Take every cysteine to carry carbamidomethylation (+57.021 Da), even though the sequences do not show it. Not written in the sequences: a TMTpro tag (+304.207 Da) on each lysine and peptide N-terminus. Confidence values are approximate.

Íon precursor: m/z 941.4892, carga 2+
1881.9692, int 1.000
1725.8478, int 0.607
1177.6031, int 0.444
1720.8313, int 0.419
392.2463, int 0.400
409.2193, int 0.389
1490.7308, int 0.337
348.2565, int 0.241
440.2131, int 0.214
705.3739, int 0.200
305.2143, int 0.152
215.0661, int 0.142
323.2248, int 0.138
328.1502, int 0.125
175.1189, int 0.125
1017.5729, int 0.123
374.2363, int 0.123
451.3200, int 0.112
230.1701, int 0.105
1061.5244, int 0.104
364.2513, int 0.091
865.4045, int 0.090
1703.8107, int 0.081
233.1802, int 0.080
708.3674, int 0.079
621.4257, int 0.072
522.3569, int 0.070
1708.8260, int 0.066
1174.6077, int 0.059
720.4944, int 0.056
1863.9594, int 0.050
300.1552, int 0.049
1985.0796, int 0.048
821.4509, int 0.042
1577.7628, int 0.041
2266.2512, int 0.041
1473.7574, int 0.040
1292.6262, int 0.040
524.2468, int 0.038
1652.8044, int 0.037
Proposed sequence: SPTDCPVIAIDSFR [confident]
Calculated mass: 1880.9627 Da; Error: +0.6 ppm; Intensity explained: 57%; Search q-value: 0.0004; Taxon: Python bivittatus
Annotation:
mz,ion
1881.9692,prec
1177.6031,y10
392.2463,b1
409.2193,y3
1490.7308,y13
705.3739,b4
305.2143,tag ion
175.1189,y1
1017.5729,y9
1061.5244,b7
364.2513,a1
865.4045,b5
708.3674,y6
1174.6077,b8
300.1552,int(AID)
821.4509,y7
1473.7574,b11
1292.6262,y11
524.2468,y4

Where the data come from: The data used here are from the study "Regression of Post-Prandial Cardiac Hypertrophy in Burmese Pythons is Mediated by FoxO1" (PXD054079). The sample was prepared from Python bivittatus. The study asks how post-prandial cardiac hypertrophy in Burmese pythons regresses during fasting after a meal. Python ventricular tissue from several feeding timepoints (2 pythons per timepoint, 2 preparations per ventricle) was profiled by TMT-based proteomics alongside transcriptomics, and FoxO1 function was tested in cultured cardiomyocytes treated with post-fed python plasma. The sample: material: heart ventricle tissue; mixed: pooled feeding timepoints (TMT multiplex). For digestion, trypsin was used. The instrument was Q Exactive HF-X. Fragment peaks have been charge-reduced to 1+ wherever their charge could be determined.